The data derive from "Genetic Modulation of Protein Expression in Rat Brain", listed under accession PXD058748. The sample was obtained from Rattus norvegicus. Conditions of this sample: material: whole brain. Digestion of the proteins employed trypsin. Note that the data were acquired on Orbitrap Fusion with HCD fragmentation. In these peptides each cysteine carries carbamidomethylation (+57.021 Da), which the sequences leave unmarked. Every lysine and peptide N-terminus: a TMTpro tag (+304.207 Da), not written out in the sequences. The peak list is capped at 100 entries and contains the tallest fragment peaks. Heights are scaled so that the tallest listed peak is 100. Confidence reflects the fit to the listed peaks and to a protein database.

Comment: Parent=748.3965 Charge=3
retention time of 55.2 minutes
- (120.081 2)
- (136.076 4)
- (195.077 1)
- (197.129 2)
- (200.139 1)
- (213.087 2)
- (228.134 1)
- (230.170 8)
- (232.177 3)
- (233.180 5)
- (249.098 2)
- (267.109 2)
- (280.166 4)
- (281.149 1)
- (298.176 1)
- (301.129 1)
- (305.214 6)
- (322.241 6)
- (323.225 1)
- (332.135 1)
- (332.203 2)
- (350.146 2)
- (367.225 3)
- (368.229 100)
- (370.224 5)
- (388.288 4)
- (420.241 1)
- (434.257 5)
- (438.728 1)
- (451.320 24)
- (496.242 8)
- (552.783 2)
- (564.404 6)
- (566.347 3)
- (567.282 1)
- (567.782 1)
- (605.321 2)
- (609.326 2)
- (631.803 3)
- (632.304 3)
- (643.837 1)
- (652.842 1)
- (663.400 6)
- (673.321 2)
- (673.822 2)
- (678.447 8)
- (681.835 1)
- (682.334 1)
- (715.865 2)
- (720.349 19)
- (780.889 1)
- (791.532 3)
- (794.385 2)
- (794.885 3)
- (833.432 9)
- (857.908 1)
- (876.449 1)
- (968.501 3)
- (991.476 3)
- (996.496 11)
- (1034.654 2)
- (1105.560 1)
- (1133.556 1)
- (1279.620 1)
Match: DRANDDLLSEFPDK - 0.99
PTMs: only the fixed ones
Formula: C85[13C]14H157N21[15N]4O33
Calculated mass: 2242.1727 Da
Precursor mass error: -2.2 ppm
Share of listed intensity explained: 20%
Cleavages seen: 9 of 13
From protein: Disks large homolog 4 (Dlg4, P31016)
Taxon: Rattus norvegicus
Neutral mass: 2242.168 Da
Marked peaks: 451.320 y1, 566.347 y2, 663.400 y3, 332.203 y3(2+), 420.241 b1, 876.449 b5, 438.728 b5(2+), 991.476 b6, 496.242 b6(2+), 552.783 b7(2+), 609.326 b8(2+), 652.842 b9(2+), 643.837 b9-H2O(2+), 120.081 immonium F, 305.214 whole tag